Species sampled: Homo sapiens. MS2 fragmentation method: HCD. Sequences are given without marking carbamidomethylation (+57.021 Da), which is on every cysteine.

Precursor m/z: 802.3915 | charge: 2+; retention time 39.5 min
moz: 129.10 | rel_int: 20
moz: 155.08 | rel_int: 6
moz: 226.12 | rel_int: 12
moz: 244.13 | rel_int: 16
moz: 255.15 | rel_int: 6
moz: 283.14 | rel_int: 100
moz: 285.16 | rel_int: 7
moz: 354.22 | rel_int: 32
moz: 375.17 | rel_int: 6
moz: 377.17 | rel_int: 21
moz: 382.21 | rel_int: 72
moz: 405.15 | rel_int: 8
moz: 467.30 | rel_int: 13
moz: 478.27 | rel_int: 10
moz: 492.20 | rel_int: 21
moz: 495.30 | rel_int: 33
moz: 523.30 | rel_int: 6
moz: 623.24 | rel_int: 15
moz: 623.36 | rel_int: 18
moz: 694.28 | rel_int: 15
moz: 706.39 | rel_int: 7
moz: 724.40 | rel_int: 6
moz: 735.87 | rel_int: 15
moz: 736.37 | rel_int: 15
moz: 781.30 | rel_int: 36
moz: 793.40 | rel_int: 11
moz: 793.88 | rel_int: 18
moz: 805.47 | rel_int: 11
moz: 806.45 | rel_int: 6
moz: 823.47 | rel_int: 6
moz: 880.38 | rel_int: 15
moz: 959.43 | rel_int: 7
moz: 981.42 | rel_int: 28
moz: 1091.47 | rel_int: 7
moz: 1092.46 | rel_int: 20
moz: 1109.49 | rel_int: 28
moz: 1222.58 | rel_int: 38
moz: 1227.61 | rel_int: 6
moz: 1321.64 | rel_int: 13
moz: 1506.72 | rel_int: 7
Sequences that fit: {"PGQVIQTVSAMDKDD": "99%"}
Mods: none
Calculated monoisotopic mass: 1602.7559 Da
Precursor error: +7.8 ppm
Intensity explained: 92%
Source protein: Cadherin-8 (CDH8, P55286)
Neutral mass: 1602.768 Da
Order not shown by the fragments: K13-D14
Matched peaks:
b2 155.08
internal-DK 244.13
a3 255.15
b3 283.14
internal-GQV 285.16
a4 354.22
internal-MDK 375.17
y3 377.17
b4 382.21
internal-SAMD 405.15
a5 467.30
b5-NH3 478.27
y4 492.20
b5 495.30
y5 623.24
b6 623.36
y6 694.28
b7-H2O 706.39
b7 724.40
b14(2+) 735.87
b14(2+)+i 736.37
y7 781.30
p-NH3(2+) 793.88
b8-H2O 805.47
b8 823.47
y8 880.38
y9 981.42
y10-H2O 1091.47
y10-NH3 1092.46
y10 1109.49
y11 1222.58
b12 1227.61
y12 1321.64
y14 1506.72